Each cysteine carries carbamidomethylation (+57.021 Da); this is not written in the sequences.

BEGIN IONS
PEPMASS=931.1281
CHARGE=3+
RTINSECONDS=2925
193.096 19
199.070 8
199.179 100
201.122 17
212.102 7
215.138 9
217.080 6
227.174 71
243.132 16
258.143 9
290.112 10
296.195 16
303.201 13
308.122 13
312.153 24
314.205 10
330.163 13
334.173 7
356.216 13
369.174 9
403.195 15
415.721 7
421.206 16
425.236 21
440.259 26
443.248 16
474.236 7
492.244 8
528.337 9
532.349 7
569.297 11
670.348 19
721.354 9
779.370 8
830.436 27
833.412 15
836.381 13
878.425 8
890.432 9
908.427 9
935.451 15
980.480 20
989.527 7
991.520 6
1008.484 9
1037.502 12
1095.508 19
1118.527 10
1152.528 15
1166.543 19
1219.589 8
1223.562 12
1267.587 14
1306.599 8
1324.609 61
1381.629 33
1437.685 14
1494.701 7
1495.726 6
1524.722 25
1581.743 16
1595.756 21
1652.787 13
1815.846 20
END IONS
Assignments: no ion series assigned
ID: no peptide assigned

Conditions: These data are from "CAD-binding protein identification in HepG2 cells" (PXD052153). This one is from Homo sapiens. Sample conditions: strain: HepG2; material: cell lysate; genotype: stable expression of FLAG-tagged CAD; treatment: pull-down with bait FLAG-CAD; extract: anti-FLAG M2 affinity purification, on-bead tryptic digest. The protease here was trypsin. Tandem mass spectra were obtained on Q Exactive by means of HCD fragmentation.